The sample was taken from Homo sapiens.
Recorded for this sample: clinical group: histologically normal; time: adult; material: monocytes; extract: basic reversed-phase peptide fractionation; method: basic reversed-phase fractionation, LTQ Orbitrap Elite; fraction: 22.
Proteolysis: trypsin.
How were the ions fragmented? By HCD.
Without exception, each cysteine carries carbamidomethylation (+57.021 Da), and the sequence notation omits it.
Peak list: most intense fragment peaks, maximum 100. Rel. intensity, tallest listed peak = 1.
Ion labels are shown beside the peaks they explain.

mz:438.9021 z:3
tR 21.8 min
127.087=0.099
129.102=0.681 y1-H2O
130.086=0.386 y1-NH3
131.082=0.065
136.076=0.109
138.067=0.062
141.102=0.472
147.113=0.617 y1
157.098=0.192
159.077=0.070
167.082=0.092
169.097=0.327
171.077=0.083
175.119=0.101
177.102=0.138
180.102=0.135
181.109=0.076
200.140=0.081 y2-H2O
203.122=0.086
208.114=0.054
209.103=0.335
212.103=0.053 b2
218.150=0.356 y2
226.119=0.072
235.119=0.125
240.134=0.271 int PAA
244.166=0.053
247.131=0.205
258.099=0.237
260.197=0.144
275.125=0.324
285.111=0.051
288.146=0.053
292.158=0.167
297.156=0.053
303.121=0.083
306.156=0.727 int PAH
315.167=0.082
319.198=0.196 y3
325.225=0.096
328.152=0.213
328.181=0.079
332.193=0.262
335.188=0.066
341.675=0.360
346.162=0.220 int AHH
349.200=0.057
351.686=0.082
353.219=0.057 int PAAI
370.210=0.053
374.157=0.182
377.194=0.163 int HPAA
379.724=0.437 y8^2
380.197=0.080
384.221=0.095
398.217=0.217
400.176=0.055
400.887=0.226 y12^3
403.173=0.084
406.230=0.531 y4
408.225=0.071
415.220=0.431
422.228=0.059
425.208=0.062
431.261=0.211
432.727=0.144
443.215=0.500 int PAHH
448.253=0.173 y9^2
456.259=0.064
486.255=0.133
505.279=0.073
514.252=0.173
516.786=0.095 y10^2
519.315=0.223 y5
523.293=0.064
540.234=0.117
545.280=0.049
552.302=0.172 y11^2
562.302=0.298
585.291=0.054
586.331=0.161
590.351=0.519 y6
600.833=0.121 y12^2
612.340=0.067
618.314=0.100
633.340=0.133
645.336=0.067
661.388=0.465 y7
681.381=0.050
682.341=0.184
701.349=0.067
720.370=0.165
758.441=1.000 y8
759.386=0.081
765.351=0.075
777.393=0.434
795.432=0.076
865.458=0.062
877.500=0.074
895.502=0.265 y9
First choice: (carb)-APAHHPAAISTAK (prob. 0.99)
Modifications: carbamylation on the N-terminus; Formula: C57H91N19O17; Calculated mass: 1313.6840 Da; Cleavages seen: 12 of 12; Taxon: Homo sapiens; Stretches of unproven order: none
Likely interfering peptide: VGSAMVNAK, charge 2, m/z 438.73; its peaks: b2 157.098, b4 315.167, y3 332.193, y4 431.261, y5 562.302, y6 633.340, y7 720.370, y8 777.393